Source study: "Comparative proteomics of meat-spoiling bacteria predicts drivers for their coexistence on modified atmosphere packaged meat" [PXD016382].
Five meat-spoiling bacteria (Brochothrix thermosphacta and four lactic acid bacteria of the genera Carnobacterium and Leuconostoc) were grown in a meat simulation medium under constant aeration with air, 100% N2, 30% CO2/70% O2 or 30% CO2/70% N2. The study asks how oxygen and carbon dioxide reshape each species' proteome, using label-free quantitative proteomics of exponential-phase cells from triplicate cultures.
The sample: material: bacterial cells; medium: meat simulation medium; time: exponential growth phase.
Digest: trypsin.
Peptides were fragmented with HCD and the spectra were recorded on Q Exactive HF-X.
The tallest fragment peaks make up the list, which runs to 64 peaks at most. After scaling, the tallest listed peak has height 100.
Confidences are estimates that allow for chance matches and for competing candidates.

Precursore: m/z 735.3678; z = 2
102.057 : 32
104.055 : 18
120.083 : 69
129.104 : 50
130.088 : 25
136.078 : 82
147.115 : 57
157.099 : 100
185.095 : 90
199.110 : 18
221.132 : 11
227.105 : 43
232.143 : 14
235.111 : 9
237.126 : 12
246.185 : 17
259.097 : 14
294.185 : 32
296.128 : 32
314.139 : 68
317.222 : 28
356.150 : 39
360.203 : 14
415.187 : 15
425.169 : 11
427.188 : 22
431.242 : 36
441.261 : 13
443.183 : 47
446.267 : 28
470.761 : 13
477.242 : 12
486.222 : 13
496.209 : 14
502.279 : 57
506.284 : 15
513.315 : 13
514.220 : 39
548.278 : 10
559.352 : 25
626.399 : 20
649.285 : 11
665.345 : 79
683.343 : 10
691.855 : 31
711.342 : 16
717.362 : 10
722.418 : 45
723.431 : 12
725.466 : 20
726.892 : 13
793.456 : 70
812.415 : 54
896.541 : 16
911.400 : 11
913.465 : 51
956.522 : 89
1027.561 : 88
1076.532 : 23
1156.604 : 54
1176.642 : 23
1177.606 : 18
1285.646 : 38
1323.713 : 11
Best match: SPEEAYAYLEAVK (90%)
Chemical formula: C67H100N14O23; Calculated monoisotopic mass: 1468.7086 Da; Backbone bonds with an ion: 12 of 12; Protein: Aspartyl/glutamyl-tRNA(Asn/Gln) amidotransferase subunit B (gatB, A0AAW9JTS0); Species: Carnobacterium maltaromaticum; Measured neutral mass: 1468.721 Da; Residues the ladder does not order: none
Fragment assignments: 102.057 is imm. E, 129.104 is y1-H2O+, 130.088 is y1-NH3+, 136.078 is imm. Y, 147.115 is y1+, 157.099 is a2+, 185.095 is b2+, 199.110 is int. PE-CO, 227.105 is int. PE, 235.111 is int. AY, 246.185 is y2+, 259.097 is int. EE, 296.128 is b3-H2O+, 314.139 is b3+, 317.222 is y3+, 356.150 is int. PEE, 415.187 is a4+, 425.169 is b4-H2O+, 427.188 is int. PEEA, 443.183 is b4+, 446.267 is y4+, 477.242 is int. AYLE, 486.222 is a5+, 496.209 is b5-H2O+, 514.220 is b5+, 559.352 is y5+, 683.343 is y12-NH3++, 691.855 is y12++, 722.418 is y6+, 793.456 is y7+, 956.522 is y8+, 1027.561 is y9+, 1156.604 is y10+, 1285.646 is y11+
Probably co-isolated: VADKVLVGGGMTYTFYAAQGR/3 at m/z 735.39, with 232.143 is y2+, 360.203 is y3+, 431.242 is y4+, 502.279 is y5+, 626.399 is b6+, 665.345 is y6+, 725.466 is b7+, 812.415 is y7+, 913.465 is y8+, 1076.532 is y9+